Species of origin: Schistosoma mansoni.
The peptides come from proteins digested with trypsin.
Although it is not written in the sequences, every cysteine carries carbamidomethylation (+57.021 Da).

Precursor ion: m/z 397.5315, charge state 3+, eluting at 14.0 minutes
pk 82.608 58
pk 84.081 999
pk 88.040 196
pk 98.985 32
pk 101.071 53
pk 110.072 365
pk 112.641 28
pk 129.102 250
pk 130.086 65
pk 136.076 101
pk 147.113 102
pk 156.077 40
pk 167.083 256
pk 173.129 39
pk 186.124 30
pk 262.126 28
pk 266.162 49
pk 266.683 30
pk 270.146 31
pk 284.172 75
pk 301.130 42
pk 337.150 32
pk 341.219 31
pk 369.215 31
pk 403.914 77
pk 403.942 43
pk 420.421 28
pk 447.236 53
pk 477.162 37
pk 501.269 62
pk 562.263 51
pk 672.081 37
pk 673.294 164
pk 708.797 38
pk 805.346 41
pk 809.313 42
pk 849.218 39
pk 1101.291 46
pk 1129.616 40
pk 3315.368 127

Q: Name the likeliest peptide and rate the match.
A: KGTVDQDYHK (prob. 0.99)

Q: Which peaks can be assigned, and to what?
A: y1 (147.113); y2 (284.172); y3 (447.236); y4 (562.263); y6 (805.346); b2 (186.124); b5 (501.269); y1-H2O (129.102); y1-NH3 (130.086); y2-H2O (266.162); y5-NH3 (673.294); y5-NH3(2+) (337.150); b3-NH3 (270.146); b4-NH3 (369.215); immonium K-NH3 (84.081); immonium D (88.040); immonium Q (101.071); immonium H (110.072); immonium Y (136.076)

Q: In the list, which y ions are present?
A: y1, y2, y3, y4 and y6.

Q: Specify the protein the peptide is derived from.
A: O-acyltransferase (Membrane bound) domain containing protein, putative (G4M1H9), residues 142 to 151.

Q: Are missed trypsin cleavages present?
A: Number missed: 1, directly after K1.